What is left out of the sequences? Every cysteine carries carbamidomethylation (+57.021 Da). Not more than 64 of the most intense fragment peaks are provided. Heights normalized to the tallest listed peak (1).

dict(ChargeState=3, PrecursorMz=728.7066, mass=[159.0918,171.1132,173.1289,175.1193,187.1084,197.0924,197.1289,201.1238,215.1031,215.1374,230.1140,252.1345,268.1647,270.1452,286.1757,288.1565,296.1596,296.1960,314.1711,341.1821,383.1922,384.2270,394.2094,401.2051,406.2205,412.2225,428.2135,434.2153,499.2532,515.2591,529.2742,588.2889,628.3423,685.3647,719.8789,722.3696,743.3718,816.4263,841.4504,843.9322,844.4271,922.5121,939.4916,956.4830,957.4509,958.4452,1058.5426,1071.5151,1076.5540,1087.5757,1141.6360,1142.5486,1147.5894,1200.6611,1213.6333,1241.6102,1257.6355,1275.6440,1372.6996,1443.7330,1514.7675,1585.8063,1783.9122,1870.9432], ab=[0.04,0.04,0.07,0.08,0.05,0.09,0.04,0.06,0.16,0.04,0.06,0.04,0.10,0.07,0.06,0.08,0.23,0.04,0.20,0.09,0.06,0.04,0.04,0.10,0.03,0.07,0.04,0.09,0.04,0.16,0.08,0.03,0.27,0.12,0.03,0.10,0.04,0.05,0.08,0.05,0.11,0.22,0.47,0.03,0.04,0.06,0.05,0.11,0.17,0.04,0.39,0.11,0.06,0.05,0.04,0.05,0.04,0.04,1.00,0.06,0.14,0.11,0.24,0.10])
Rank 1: (ac)-ATVSPTAAAPGAAHPVDVPAGER
Confidence in the match: near certain, 99%
PTMs: acetylation on the N-terminus; Elemental formula: C94H150N28O32; Theoretical neutral mass: 2183.0971 Da; Precursor error: +0.4 ppm; Bond coverage: 16 of 22; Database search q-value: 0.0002; From protein: Asp23/Gls24 family envelope stress response protein (SRIMR7_31910, A0ABY3Z8Y5); Residues: 2-24; Organism: Streptomyces rimosus; Order not shown by the fragments: A1-T2, G11-A12, P15-V16, P19-E22
Identified fragments:
173.1289  internal TV-28
175.1193  y1
187.1084  a2
197.0924  b2-18
197.1289  internal PV
201.1238  internal TV
215.1031  b2
252.1345  internal PTA-18
268.1647  internal VPA
270.1452  internal PTA
286.1757  a3
288.1565  internal TVS
296.1596  b3-18
314.1711  b3
341.1821  internal PTAA
383.1922  b4-18
401.2051  b4
412.2225  internal PTAAA
434.2153  internal PGAAH
529.2742  y5
628.3423  y6
722.3696  y15^2+
743.3718  y7
843.9322  y18^2+
939.4916  y9
1058.5426  y10-18
1076.5540  y10
1147.5894  y11
1257.6355  y13-18
1275.6440  y13
1372.6996  y14
1443.7330  y15
1514.7675  y16
1585.8063  y17
1783.9122  y19
1870.9432  y20

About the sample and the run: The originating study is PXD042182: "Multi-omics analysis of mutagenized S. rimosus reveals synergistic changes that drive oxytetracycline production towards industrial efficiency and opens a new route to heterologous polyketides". Source organism: Streptomyces rimosus subsp. rimosus. Sample details: material: cells. The protease used was trypsin. The instrument was Q Exactive HF. Peaks come from MaxQuant's processed lists, in which most multiply charged fragments are given as 1+.